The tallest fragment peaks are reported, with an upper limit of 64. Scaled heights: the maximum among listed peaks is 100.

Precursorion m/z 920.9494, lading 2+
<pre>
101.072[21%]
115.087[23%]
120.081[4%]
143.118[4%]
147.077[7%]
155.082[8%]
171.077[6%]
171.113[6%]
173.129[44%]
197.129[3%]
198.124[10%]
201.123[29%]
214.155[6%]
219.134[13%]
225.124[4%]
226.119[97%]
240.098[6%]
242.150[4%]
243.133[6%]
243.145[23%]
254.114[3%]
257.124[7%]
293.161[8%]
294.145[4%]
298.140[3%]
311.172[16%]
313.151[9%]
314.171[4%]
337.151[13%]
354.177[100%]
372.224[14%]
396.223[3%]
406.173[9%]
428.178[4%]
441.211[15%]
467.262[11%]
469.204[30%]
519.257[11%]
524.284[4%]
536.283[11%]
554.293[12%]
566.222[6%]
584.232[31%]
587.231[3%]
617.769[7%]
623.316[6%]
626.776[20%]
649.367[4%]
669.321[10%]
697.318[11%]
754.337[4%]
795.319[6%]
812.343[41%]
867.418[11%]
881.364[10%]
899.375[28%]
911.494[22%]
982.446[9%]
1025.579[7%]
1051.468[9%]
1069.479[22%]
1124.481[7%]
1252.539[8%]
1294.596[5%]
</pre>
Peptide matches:
#1 VAPQQDDLDSPQQISIS (0.90)
Molecular formula: C77H125N21O31; Calculated mass: 1839.8850 Da; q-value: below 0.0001; Protein: Laminin subunit alpha-2 (LAMA2, P24043); Position in protein: 554-570; Peptide ends: one end was not made by the enzyme; Residues whose order the peaks leave open: V1-A2, P3-Q4, P11-Q12, Q13-S15, I16-S17
Peak annotations:
<pre>
101.072[21%] immonium Q
115.087[23%] n/a
120.081[4%] n/a
143.118[4%] a2
147.077[7%] n/a
155.082[8%] n/a
171.077[6%] n/a
171.113[6%] b2
173.129[44%] n/a
197.129[3%] n/a
198.124[10%] n/a
201.123[29%] y2-H2O
214.155[6%] n/a
219.134[13%] y2
225.124[4%] n/a
226.119[97%] n/a
240.098[6%] n/a
242.150[4%] n/a
243.133[6%] n/a
243.145[23%] n/a
254.114[3%] n/a
257.124[7%] n/a
293.161[8%] n/a
294.145[4%] n/a
298.140[3%] n/a
311.172[16%] n/a
313.151[9%] n/a
314.171[4%] n/a
337.151[13%] n/a
354.177[100%] n/a
372.224[14%] n/a
396.223[3%] b4
406.173[9%] n/a
428.178[4%] n/a
441.211[15%] n/a
467.262[11%] n/a
469.204[30%] n/a
519.257[11%] n/a
524.284[4%] b5
536.283[11%] n/a
554.293[12%] n/a
566.222[6%] n/a
584.232[31%] n/a
587.231[3%] n/a
617.769[7%] n/a
623.316[6%] n/a
626.776[20%] n/a
649.367[4%] n/a
669.321[10%] n/a
697.318[11%] n/a
754.337[4%] b7
795.319[6%] n/a
812.343[41%] n/a
867.418[11%] b8
881.364[10%] n/a
899.375[28%] n/a
911.494[22%] n/a
982.446[9%] b9
1025.579[7%] n/a
1051.468[9%] b10-H2O
1069.479[22%] b10
1124.481[7%] n/a
1252.539[8%] n/a
1294.596[5%] b12
</pre>

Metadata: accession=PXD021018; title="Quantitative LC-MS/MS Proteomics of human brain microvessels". In terms of species, the sample is from Homo sapiens. The sample: material: brain microvessels; extract: tryptic peptides (FASP). The sample was digested using trypsin. MS2 spectra: HCD, acquired on Q Exactive HF.